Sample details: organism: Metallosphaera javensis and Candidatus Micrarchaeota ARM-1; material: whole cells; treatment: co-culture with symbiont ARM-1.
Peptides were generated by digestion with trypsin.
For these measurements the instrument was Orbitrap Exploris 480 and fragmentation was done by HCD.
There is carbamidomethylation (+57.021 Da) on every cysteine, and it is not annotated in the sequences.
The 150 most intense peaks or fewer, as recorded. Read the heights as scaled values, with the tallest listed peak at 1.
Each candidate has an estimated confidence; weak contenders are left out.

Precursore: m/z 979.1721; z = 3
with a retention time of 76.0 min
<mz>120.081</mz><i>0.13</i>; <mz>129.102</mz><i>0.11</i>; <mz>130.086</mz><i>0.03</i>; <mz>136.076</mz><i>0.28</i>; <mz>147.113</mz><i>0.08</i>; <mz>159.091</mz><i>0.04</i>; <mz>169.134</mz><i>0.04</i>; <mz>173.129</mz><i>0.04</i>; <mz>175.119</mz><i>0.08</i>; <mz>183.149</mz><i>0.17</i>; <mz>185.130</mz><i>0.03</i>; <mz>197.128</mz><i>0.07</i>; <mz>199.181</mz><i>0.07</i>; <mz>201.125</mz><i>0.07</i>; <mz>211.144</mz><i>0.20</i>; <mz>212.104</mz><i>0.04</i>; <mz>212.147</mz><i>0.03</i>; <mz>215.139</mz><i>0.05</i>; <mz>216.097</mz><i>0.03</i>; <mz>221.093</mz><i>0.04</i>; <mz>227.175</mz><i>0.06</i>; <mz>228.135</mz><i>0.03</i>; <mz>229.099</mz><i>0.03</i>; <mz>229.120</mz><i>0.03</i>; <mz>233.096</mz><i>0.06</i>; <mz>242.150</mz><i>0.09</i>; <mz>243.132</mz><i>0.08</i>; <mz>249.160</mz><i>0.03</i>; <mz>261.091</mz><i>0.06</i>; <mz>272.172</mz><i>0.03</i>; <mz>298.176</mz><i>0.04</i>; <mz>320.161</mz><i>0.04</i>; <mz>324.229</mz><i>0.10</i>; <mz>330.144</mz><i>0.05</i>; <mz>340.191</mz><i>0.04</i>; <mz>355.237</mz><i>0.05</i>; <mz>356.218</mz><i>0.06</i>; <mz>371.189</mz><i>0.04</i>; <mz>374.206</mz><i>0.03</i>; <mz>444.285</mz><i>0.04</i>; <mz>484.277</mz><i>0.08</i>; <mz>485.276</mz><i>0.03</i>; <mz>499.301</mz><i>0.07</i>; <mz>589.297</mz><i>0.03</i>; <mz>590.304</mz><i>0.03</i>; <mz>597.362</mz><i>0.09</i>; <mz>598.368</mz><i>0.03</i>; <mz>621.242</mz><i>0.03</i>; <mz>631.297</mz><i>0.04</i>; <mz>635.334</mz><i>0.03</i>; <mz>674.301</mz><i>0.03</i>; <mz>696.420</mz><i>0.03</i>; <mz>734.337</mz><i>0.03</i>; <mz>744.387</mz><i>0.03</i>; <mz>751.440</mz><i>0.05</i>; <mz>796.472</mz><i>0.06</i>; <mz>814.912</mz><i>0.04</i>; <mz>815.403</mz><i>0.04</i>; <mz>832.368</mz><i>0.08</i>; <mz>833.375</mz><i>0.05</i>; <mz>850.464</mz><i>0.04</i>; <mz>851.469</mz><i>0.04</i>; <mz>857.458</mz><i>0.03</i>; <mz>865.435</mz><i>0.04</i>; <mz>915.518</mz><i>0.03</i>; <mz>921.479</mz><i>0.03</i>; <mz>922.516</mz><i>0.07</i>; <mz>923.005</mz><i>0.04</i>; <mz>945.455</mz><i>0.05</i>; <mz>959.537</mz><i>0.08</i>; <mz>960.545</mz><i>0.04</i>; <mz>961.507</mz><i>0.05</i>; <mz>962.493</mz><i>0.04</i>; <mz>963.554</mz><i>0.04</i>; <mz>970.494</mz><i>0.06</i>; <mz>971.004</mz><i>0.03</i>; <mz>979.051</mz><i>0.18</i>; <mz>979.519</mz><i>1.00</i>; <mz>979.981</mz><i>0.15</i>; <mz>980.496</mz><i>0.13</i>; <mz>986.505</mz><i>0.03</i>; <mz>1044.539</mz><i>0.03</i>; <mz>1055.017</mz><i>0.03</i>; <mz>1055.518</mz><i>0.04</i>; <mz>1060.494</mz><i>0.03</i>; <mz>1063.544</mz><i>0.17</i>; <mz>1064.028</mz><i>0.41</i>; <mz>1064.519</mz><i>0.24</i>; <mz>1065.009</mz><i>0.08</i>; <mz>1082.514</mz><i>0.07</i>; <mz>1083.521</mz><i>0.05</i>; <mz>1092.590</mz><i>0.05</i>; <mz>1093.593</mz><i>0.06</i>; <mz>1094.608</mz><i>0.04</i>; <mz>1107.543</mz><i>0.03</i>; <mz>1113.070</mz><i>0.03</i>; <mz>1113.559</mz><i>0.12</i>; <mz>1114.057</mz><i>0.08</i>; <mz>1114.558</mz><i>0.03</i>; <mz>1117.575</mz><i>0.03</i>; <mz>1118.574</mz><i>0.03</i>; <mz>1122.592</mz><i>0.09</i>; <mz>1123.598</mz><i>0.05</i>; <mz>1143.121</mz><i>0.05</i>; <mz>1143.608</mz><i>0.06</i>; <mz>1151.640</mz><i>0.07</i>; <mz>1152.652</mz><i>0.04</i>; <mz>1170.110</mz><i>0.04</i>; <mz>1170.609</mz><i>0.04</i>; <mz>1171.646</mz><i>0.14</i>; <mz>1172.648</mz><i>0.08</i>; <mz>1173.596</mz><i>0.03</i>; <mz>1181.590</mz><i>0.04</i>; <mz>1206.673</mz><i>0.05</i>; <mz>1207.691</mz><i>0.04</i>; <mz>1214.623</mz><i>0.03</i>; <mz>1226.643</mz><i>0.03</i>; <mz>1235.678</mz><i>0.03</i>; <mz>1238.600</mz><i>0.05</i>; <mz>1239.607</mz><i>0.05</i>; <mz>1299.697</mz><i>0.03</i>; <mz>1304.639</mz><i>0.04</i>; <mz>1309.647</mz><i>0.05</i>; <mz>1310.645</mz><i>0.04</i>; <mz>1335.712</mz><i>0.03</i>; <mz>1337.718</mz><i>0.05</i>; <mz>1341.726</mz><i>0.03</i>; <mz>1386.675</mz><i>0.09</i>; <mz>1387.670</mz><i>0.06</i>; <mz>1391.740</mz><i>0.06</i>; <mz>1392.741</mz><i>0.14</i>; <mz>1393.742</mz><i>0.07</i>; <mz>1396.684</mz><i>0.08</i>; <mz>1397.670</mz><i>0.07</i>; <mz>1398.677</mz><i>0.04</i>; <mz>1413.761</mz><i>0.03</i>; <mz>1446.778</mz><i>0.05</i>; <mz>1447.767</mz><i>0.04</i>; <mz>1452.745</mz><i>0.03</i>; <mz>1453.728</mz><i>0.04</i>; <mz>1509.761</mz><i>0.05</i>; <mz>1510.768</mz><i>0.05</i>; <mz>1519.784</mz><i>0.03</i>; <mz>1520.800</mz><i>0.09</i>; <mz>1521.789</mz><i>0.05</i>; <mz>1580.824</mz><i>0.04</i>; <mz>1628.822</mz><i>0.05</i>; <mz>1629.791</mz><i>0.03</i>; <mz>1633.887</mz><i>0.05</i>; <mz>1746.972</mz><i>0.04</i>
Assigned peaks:
175.119,y1 +R
631.297,y5
744.387,y6 +I
857.458,y7 +L
986.505,y8 +E
1214.623,y10 +DL
1386.675,y12 +GD
796.472,b7
959.537,b8 +Y
1122.592,b9 +Y
1235.678,b10 +I
1094.608,a9
1207.691,a10
136.076,Y immonium
960.545,b8 M+1
1123.598,b9 M+1
1387.670,y12 M+1
Interpretation: RQGIILDYYITNVGDDLELIMSHTR
Conf.: 0.90
Precursor error: +1.2 ppm
Cleavages seen: 11 of 24
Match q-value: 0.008